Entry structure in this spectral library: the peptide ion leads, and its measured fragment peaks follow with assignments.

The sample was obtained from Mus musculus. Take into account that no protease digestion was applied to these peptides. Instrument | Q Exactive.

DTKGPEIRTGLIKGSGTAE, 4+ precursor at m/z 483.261
102.055 29 immonium E
110.072 12
120.081 21
127.087 4
129.102 100
130.050 38 y1-H2O
136.076 13
141.102 4
145.061 5
148.060 77 y1
155.081 7
159.091 4
173.092 5 b3^2
175.119 7
187.144 4
189.087 10 a2
201.087 7 y2-H2O
201.123 11
217.081 5 b2
219.097 13 y2
230.150 7
259.120 4
285.228 4
287.123 6
384.186 4 b4-H2O
402.197 4 b4
413.214 5
486.240 12
553.308 5
584.818 7 b11^2
585.316 12
705.411 4 b13^2
723.421 4
733.917 5 b14^2
823.437 4
824.469 5
909.548 5
937.545 13
954.572 8
999.609 8
1065.642 4
1098.678 13
1111.628 5
1140.628 7 a11
1168.625 5 b11
1213.698 25
1253.703 10
1281.715 19 b12
1298.744 17
1331.738 7
1342.737 16
1349.757 15
1375.767 6
1410.796 16
1447.794 7
1474.827 12
1477.852 8
1571.873 27
1578.892 9
1675.896 13
1683.944 9
1693.925 28 b17-H2O
1719.939 5
1764.967 8 b18-H2O
Reliability: 99%

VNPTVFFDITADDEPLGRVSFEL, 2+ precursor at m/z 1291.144
110.071 8
120.080 28 immonium F
126.055 10
129.102 29
136.075 10
138.054 23
168.065 11
169.096 9
171.112 10 int LG
181.096 47 int PT-H2O
199.107 26 int PT
204.086 24
214.118 48 b2
226.118 8
243.132 12 y2-H2O
258.107 9
277.116 9 int FE
280.164 63 int PTV-H2O
283.139 10
295.139 23
298.175 29 int PTV
376.194 12
377.179 11
394.207 79 b4-H2O
395.201 14
410.168 11 int FFD
412.217 24 b4
417.248 11
423.183 14
445.242 18 int PTVF
476.249 22
493.274 50 b5-H2O
494.265 16
495.249 12
511.287 19 b5
542.259 8
559.285 10
574.303 9
592.310 9 int PTVFF
625.294 8
641.324 14 b6-NH3
658.352 20 b6
689.324 14
707.336 40 int PTVFFD
750.415 9 y6
807.431 40 y7
820.423 7
826.368 8
903.446 9
1017.568 100 y9
1128.593 8 y10-H2O
1146.607 51 y10
1261.634 37 y11
1376.667 50 y12
1447.700 51 y13
1530.751 7
1548.744 92 y14
1550.770 8
1661.829 39 y15
1758.799 9
1776.854 47 y16
1922.929 24
2070.000 31 b19-NH3
2368.156 60 y21
Reliability: 99%

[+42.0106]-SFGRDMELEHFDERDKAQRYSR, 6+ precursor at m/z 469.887
102.055 8 a1
110.071 13 immonium H
112.039 1
112.087 1 immonium R-NH3
120.081 32 immonium F
129.102 8
130.050 8 b1
136.076 2 immonium Y
175.118 2 y1
185.164 1
207.112 3
215.138 1
249.097 2 int EH-H2O
259.107 1 b2-H2O
267.108 1 int EH
329.155 1 int GRD
382.150 1
400.160 2 int HFD
401.173 2 int DER
430.892 3
442.312 2
476.222 3 int FGRD
531.264 2
589.238 5
607.283 1
702.321 3
708.313 2 a6
736.304 8 b6
780.406 1 y6
821.394 2
831.364 4
849.392 2
908.502 17 y7
968.422 2
978.426 4 b8
1023.530 3 y8
1115.490 4
1152.587 2
1179.630 6 y9
1230.516 13
1273.628 6
1291.648 18 y10-NH3
1308.668 100 y10
1310.675 6
1356.766 3
1377.584 14
1553.739 2 y12-NH3
1570.776 20 y12
1690.804 7 y13-NH3
1707.821 46 y13
1818.830 9
1836.863 19 y14
1949.950 11 y15
2078.988 3 y16
2520.164 8 y20-H2O
2538.177 55 y20
2667.236 7 y21-H2O
2685.252 43 y21
Reliability: 90%

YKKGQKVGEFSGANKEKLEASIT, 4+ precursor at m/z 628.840
101.070 3 immonium Q
102.055 12 y1-H2O
110.072 4
120.066 47 y1
120.081 6 immonium F
129.102 65
136.076 13 immonium Y
173.129 6
215.139 3 y2-H2O
233.149 5 y2
243.132 3 int LE
247.144 4
275.139 4 b2-NH3
292.165 17 b2
442.277 3 int KKGQ
605.339 3 b5
624.335 3 precursor-H2O^4
646.319 3
655.347 4 b12^2
658.344 4
708.047 4 b19^3
708.365 3
708.714 3
726.054 3
733.436 4 b6
747.887 4 b14^2
786.403 3
792.400 4
803.488 3
814.496 3 b7-H2O
832.501 10 b7
900.474 3
1018.562 11 b9
1028.537 6
1115.564 3
1165.637 12 b10
1248.169 3
1252.668 8 b11
1310.668 5
1380.727 13 b13
1495.728 4
1751.908 5 b16
1843.870 3
1860.939 9
1901.940 4
1953.942 3
1971.026 8
1989.037 22
1993.072 7 b18
2045.072 7
2074.126 7
2102.121 5
2173.125 7
2193.159 15 b20
2245.150 11
2245.172 5
2251.196 4
2262.185 49 b21-H2O
2280.194 100 b21
2347.271 18
2365.268 47 a22
2375.256 7 b22-H2O
2393.275 16 b22
2512.352 6 precursor
Reliability: 99%

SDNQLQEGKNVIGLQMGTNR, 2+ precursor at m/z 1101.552
129.102 1
136.061 2
138.054 1
175.118 1 y1
178.052 2
204.086 1
243.107 2 int NQ
334.133 2
348.068 1
445.165 3 b4
447.228 3 y4
541.224 1 b5-NH3
558.249 3 b5
578.268 2 y5
669.280 1 b6-NH3
706.326 4 y6
815.342 1 b7
819.406 2 y7
876.428 12 y8
989.511 7 y9
1088.581 4 y10
1094.020 1
1202.622 8 y11
1213.569 1 b11
1326.657 2 b12
1330.719 1 y12
1387.734 8 y13
1516.781 7 y14
1627.817 2 y15-NH3
1644.819 1
1644.839 4 y15
1757.916 2 y16
1885.954 1
1981.982 1
2000.020 9 y18
2183.066 2
2185.050 10
2202.073 100 precursor
Reliability: 99%